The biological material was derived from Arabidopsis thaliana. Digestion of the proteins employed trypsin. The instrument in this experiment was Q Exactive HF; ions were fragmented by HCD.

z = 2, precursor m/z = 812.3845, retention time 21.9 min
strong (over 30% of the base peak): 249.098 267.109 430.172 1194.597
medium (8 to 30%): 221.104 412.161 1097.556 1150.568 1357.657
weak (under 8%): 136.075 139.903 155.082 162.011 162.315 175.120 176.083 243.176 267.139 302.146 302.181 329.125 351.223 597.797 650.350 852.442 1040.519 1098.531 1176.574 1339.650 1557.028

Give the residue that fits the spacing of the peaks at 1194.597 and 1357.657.
The gap equals 163.060 and corresponds to tyrosine (Y), which has a residue mass of 163.063.

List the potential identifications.
EHYPGSTTTTTATTR, almost certain

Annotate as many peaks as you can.
imm(Y) 136.075 | internal PG 155.082 | y1 175.120 | b2-H2O 249.098 | b2 267.109 | b3-H2O 412.161 | b3 430.172 | y12 2+ 597.797 | y6 650.350 | y8 852.442 | y10 1040.519 | y11 1097.556 | y12-H2O 1176.574 | y12 1194.597 | y13-H2O 1339.650 | y13 1357.657

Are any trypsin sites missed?
No missed cleavages.